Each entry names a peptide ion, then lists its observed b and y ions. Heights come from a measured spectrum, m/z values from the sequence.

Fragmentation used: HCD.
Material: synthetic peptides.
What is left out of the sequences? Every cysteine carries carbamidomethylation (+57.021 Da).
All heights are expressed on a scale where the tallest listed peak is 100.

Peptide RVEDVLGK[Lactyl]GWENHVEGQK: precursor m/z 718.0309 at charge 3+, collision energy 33
147.113  69 "y1"; 275.171  12 "y2"; 332.193  54 "y3"; 349.185  15 "y6++"; 385.214  13 "b7++";
385.219  13 "b3"; 406.206  14 "y7++"; 461.235  47 "y4"; 470.728  9 "y8++"; 485.272  8 "b8++";
500.246  100 "b4"; 513.783  7 "b9++"; 560.304  43 "y5"; 563.767  20 "y9++"; 592.278  21 "y10++";
599.315  90 "b5"; 606.822  10 "b10++"; 671.344  11 "b11++"; 692.336  15 "y11++"; 697.363  28 "y6";
712.399  47 "b6"; 720.847  13 "y12++"; 769.420  79 "b7"; 796.894  47 "b13++"; 811.406  43 "y7";
846.429  24 "b14++"; 910.950  35 "b15++"; 939.461  17 "b16++"; 940.448  64 "y8"; 969.536  59 "b8";
1003.490  17 "b17++"; 1026.558  87 "b9"; 1126.528  24 "y9"; 1183.549  76 "y10"; 1212.637  23 "b10";
1341.680  17 "b11"; 1440.687  18 "y12"; 1455.723  29 "b12"

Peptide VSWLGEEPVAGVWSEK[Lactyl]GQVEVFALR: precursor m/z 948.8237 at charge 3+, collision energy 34
175.119  39 "y1"; 187.108  5 "b2"; 288.203  10 "y2"; 359.240  23 "y3"; 373.187  12 "b3";
486.271  8 "b4"; 506.309  40 "y4"; 605.377  23 "y5"; 734.420  46 "y6"; 801.378  8 "b7";
833.488  39 "y7"; 961.547  13 "y8"; 997.499  5 "b9"; 1018.568  100 "y9"; 1068.536  6 "b10";
1125.557  11 "b11"; 1218.684  38 "y10"; 1347.727  19 "y11"; 1410.705  4 "b13"; 1434.759  31 "y12";
1620.838  16 "y13"; 1776.928  3 "y15"

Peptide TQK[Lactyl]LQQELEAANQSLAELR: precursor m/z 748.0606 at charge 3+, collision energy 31
175.119  27 "y1"; 230.114  32 "b2"; 288.203  59 "y2"; 301.187  5 "y5++"; 336.190  5 "b5++";
400.219  30 "b6++"; 408.732  21 "y7++"; 464.740  48 "b7++"; 488.283  44 "y4"; 501.272  24 "y9++";
521.282  46 "b8++"; 543.314  41 "b4"; 601.367  30 "y5"; 671.372  28 "b5"; 688.399  100 "y6";
713.862  19 "b12++"; 777.892  9 "b13++"; 786.405  3 "y14++"; 799.431  32 "b6"; 816.457  64 "y7";
821.408  9 "b14++"; 913.468  21 "b16++"; 928.473  49 "b7"; 930.500  64 "y8"; 1001.537  67 "y9";
1072.575  35 "y10"; 1170.600  3 "b9"; 1201.617  42 "y11"; 1314.701  12 "y12"; 1699.861  2 "y15"

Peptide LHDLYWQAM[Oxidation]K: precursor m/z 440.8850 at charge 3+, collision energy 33
147.113  43 "y1"; 240.134  4 "b4++"; 251.150  50 "b2"; 294.148  23 "y2"; 365.185  46 "y3";
366.177  100 "b3"; 479.261  45 "b4"; 493.244  14 "y4"; 642.325  26 "b5"; 828.404  4 "b6"